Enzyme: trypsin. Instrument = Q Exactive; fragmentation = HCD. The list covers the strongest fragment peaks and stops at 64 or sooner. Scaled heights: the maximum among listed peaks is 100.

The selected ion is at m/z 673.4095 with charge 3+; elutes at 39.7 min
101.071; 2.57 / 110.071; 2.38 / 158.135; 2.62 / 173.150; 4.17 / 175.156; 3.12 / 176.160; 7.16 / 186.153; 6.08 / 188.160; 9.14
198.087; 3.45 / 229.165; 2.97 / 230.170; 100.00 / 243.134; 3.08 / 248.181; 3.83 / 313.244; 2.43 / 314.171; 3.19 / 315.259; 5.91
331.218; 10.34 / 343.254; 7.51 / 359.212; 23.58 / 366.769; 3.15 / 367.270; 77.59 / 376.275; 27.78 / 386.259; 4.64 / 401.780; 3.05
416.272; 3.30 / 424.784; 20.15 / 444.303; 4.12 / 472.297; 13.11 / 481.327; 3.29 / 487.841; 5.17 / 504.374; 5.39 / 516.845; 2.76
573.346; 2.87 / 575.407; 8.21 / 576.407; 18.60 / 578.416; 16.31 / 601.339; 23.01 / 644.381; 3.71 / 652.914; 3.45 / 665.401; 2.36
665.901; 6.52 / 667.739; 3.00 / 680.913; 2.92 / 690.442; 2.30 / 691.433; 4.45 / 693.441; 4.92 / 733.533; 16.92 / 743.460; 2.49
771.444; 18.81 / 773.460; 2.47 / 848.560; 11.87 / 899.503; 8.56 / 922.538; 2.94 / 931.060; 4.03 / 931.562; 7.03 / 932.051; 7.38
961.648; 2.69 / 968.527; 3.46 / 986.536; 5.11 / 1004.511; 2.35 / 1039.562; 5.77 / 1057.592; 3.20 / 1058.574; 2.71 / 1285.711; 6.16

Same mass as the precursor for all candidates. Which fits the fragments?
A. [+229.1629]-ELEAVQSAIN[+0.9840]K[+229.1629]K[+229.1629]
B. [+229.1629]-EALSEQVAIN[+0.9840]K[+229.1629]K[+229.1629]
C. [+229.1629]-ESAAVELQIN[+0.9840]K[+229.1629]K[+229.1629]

Answer: A

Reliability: 0.99
Identified fragments: y1 = 376.28 | y2 = 733.53 | y2²⁺ = 367.27 | y3 = 848.56 | y3²⁺ = 424.78 | y4 = 961.65 | y4²⁺ = 481.33 | y5²⁺ = 516.85 | b1 = 359.21 | b2 = 472.30 | b3 = 601.34 | b5 = 771.44 | b6 = 899.50 | b7 = 986.54 | y3-NH3²⁺ = 416.27 | b7-H2O = 968.53 | b8-H2O = 1039.56 | a1 = 331.22 | a2 = 444.30 | a3 = 573.35 | prec-NH3³⁺ = 667.74 | LE internal = 243.13 | LEA internal = 314.17 | imm(Q) = 101.07 | tag ion = 230.17